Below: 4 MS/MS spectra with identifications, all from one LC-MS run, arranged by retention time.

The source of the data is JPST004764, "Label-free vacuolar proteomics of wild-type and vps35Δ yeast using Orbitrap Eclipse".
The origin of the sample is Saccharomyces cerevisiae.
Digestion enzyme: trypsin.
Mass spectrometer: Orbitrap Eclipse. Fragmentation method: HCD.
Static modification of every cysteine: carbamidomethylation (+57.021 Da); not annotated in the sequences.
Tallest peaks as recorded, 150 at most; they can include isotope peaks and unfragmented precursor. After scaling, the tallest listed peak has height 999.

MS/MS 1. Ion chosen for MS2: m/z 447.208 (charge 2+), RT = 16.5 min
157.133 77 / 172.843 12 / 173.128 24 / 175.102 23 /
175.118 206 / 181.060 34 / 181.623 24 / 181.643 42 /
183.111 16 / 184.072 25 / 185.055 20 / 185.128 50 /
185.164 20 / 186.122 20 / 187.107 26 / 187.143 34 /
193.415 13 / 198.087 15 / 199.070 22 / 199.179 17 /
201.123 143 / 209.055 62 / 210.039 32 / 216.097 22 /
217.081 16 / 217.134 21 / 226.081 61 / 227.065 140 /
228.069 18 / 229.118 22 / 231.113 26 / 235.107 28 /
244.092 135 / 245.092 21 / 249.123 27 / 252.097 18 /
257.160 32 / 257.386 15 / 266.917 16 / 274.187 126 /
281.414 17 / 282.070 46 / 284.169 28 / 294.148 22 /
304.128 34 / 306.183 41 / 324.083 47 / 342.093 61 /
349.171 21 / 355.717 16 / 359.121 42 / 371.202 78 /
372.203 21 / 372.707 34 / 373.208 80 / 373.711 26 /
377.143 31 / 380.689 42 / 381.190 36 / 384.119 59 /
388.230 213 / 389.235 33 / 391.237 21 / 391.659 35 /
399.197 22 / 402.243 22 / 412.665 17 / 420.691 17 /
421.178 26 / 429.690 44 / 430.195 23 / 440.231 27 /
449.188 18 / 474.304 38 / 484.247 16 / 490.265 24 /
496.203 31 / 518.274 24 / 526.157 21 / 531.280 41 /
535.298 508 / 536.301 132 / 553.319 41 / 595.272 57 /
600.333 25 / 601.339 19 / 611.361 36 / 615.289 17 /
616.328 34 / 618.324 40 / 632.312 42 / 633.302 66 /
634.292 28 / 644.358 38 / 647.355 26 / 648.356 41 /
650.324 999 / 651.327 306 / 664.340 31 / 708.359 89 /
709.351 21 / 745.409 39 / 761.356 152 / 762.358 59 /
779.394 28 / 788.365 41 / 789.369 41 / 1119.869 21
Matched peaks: 175.118 y1+ +R, 274.187 y2+ +V, 388.230 y3+ +N, 535.298 y4+ +F, 650.324 y5+ +D, 244.092 b2+ +DQ, 359.121 b3+ +D, 257.160 y2-NH3+, 371.202 y3-NH3+, 518.274 y4-NH3+, 632.312 y5-H2O+, 633.302 y5-NH3+, 761.356 y6-NH3+, 380.689 y6-H2O++, 226.081 b2-H2O+, 227.065 b2-NH3+, 342.093 b3-NH3+, 216.097 a2+, 377.143 int. DFN, 228.069 b2-NH3+ isotope, 372.203 y3-NH3+ isotope, 381.190 y6-H2O++ isotope, 389.235 y3+ isotope, 536.301 y4+ isotope, 651.327 y5+ isotope, 762.358 y6-NH3+ isotope
Suggested sequence: DQDFNVR
Assignment confidence: 99%
Elemental formula: C37H56N12O14
Intensity explained: 58%
From protein: Phosphatidylinositol 4-kinase LSB6 (LSB6, P42951)
Probably mixed in: ALLVM(ox)SDK/2 at m/z 446.74, with 185.128 b2+, 349.171 y3+, 496.203 y4+, 595.272 y5+, 708.359 y6+

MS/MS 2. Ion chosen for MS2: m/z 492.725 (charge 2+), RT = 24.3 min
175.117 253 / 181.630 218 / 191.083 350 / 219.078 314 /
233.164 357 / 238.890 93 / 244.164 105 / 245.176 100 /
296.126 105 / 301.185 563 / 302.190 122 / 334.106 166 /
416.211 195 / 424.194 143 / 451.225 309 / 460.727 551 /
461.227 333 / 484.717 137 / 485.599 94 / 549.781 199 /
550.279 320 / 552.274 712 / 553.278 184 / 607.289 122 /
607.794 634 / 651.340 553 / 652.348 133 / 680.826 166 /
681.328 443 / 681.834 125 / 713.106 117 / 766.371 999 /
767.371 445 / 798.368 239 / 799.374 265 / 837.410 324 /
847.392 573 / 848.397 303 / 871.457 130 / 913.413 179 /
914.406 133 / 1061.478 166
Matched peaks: 175.117 y1+ +R, 451.225 y3+ +FE, 552.274 y4+ +T, 651.340 y5+ +V, 766.371 y6+ +D, 837.410 y7+ +A, 219.078 b2+ +M(ox)A, 334.106 b3+ +D, 191.083 a2+, 460.727 parent-CH4SO++, 461.227 parent-CH4SO++ isotope, 553.278 y4+ isotope, 652.348 y5+ isotope, 767.371 y6+ isotope
Suggested sequence: M(ox)ADVTFER
Assignment confidence: 99%
Elemental formula: C41H65N11O15S
Intensity explained: 47%
From protein: Vacuolar protein 8 (VAC8, P39968)

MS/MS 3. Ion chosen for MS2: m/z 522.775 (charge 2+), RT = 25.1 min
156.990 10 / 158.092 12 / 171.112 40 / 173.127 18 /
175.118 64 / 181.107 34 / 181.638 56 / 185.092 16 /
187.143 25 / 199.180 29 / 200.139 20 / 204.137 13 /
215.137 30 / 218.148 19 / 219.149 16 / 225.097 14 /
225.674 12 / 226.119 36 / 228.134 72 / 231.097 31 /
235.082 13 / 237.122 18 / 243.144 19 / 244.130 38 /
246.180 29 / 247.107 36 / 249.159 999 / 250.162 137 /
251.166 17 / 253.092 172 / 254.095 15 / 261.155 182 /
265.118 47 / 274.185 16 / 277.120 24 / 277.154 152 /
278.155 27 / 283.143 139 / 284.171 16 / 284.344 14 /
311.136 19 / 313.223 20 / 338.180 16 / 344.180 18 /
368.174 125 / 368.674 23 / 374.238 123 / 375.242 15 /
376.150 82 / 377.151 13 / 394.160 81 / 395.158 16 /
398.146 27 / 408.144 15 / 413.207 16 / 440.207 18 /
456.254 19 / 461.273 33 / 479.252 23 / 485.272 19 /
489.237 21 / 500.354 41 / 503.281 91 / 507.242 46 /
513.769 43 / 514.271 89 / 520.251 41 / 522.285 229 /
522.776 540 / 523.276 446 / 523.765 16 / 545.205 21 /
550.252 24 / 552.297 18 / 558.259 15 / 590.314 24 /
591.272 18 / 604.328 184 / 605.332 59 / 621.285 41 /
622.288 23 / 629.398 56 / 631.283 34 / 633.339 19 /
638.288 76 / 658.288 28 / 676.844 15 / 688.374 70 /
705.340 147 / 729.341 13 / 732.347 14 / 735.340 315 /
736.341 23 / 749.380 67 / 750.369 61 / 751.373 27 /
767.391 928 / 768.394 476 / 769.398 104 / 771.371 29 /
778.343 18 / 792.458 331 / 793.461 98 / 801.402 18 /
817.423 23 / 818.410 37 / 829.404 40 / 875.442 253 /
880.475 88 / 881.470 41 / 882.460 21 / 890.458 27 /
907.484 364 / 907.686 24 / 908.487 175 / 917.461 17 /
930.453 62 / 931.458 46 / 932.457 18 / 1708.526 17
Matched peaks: 175.118 y1+ +R, 274.185 y2+ +V, 500.354 y4+ +LI, 629.398 y5+ +E, 792.458 y6+ +Y, 907.484 y7+ +D, 253.092 b2+ +HD, 545.205 b4+ +YE, 658.288 b5+ +L, 771.371 b6+ +I, 158.092 y1-NH3+, 890.458 y7-NH3+, 235.082 b2-H2O+, 398.146 b3-H2O+, 225.097 a2+, 513.769 parent-H2O++, 514.271 parent-NH3++, 522.776 parent++, 254.095 b2+ isotope, 523.276 parent++ isotope, 793.461 y6+ isotope, 908.487 y7+ isotope
Suggested sequence: HDYELIVR
Assignment confidence: 99%
Elemental formula: C47H73N13O14
Intensity explained: 27%
From protein: Vacuolar segregation protein 7 (VAC7, P53950)
Probably mixed in: YIYTELNK/2 at m/z 522.27, with 261.155 y2+, 277.154 b2+, 374.238 y3+, 503.281 y4+, 604.328 y5+, 767.391 y6+, 880.475 y7+

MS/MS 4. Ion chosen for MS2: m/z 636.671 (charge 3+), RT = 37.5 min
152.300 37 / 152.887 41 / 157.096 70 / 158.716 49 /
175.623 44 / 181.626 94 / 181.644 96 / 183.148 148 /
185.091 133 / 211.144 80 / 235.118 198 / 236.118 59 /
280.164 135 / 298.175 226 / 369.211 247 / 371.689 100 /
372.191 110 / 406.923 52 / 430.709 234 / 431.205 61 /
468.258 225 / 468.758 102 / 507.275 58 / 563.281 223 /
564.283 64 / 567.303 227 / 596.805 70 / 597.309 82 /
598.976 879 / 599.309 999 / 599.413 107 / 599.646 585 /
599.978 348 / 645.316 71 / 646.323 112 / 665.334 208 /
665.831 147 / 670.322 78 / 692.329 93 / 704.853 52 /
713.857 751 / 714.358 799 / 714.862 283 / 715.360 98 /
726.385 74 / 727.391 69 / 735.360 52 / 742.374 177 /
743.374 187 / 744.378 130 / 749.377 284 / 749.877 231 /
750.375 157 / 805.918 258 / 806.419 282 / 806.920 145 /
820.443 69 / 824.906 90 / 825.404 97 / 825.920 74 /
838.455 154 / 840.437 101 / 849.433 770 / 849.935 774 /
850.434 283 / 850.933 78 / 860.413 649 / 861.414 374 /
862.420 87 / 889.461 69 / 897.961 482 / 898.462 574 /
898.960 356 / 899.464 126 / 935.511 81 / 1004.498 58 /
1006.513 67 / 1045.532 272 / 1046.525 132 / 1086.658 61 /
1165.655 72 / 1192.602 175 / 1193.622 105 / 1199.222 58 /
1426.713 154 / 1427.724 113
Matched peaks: 563.281 y5+, 692.329 y6+ +E, 860.413 y8+ +PA, 430.709 y8++, 1045.532 y10+ +GK, 1192.602 y11+ +F, 596.805 y11++, 665.334 y12++ +H, 1426.713 y13+ +P, 713.857 y13++, 749.377 y14++ +A, 805.918 y15++ +L, 849.433 y16++ +S, 897.961 y17++ +P, 598.976 y17+++, 211.144 b2+ +IP, 298.175 b3+ +S, 704.853 y13-H2O++, 840.437 y16-H2O++, 280.164 b3-H2O+, 183.148 a2+, 157.096 int. PS-CO, 185.091 int. PS, 235.118 int. PH, 369.211 int. PSLA, 567.303 int. PHFGK, 564.283 y5+ isotope, 597.309 y11++ isotope, 599.309 y17+++ isotope, 599.646 y17+++ 2nd isotope, 599.978 y17+++ 3rd isotope, 665.831 y12++ isotope, 714.358 y13++ isotope, 714.862 y13++ 2nd isotope, 715.360 y13++ 3rd isotope, 749.877 y14++ isotope, 750.375 y14++ 2nd isotope, 806.419 y15++ isotope, 806.920 y15++ 2nd isotope, 849.935 y16++ isotope, 850.434 y16++ 2nd isotope, 850.933 y16++ 3rd isotope, 861.414 y8+ isotope, 862.420 y8+ 2nd isotope, 898.462 y17++ isotope, 898.960 y17++ 2nd isotope, 899.464 y17++ 3rd isotope, 1427.724 y13+ isotope
Suggested sequence: IPSLAPHFGKPAEGPFDK
Assignment confidence: 99%
Elemental formula: C90H134N22O24
Intensity explained: 81%
From protein: Vacuolar aminopeptidase 1 (APE1, P14904)